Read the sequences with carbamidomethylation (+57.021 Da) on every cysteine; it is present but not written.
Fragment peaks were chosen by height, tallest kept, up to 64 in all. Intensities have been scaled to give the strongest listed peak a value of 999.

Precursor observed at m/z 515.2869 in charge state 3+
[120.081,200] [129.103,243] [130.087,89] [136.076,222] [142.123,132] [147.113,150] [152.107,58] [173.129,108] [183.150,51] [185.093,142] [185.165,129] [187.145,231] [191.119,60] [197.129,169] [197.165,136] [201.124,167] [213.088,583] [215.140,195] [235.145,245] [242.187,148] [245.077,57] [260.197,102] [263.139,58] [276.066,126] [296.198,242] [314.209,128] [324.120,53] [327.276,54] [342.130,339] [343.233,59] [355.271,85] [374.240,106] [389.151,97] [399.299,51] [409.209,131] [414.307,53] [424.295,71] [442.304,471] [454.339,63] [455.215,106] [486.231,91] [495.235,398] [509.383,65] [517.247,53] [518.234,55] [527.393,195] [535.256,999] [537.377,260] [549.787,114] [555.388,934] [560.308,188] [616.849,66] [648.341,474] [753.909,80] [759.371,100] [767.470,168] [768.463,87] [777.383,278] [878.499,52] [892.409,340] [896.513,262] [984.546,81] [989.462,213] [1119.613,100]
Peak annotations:
- 147.113: y1
- 260.197: y2
- 535.256: y4
- 648.341: y5
- 777.383: y6
- 892.409: y7
- 989.462: y8
- 495.235: y8++
- 242.187: b2
- 343.233: b3
- 442.304: b4
- 555.388: b5
- 767.470: b7
- 896.513: b8
- 129.103: y1-H2O
- 130.087: y1-NH3
- 517.247: y4-H2O
- 518.234: y4-NH3
- 759.371: y6-H2O
- 486.231: y8-H2O++
- 424.295: b4-H2O
- 537.377: b5-H2O
- 878.499: b8-H2O
- 414.307: a4
- 527.393: a5
- 173.129: internal TV-CO
- 185.093: internal PD-CO
- 187.145: internal LT-CO
- 197.129: internal LT-H2O
- 201.124: internal TV
- 213.088: internal PD
- 215.140: internal LT
- 245.077: internal DE
- 276.066: internal CN[+0.9840]
- 296.198: internal LTV-H2O
- 314.209: internal LTV
- 324.120: internal PDE-H2O
- 342.130: internal PDE
- 389.151: internal ICN[+0.9840]
- 455.215: internal LPDE
Candidates:
  KLTVLPDEICN[+0.9840]LK (prob. 99%)
Molecular formula: C68H118N16O22S; Monoisotopic mass: 1542.8327 Da; Mass error: +4.0 ppm; Share of listed intensity explained: 78%; Cleavages seen: 10 of 12; From protein: Leucine-rich repeat-containing protein 57 (LRRC57, Q8N9N7); Protein positions: 73-85; Protein's organism: Homo sapiens; Precursor neutral mass: 1542.839 Da; Stretches of unproven order: K1-L2, C10-N11

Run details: Sample: Homo sapiens. Fragmentation was carried out by HCD.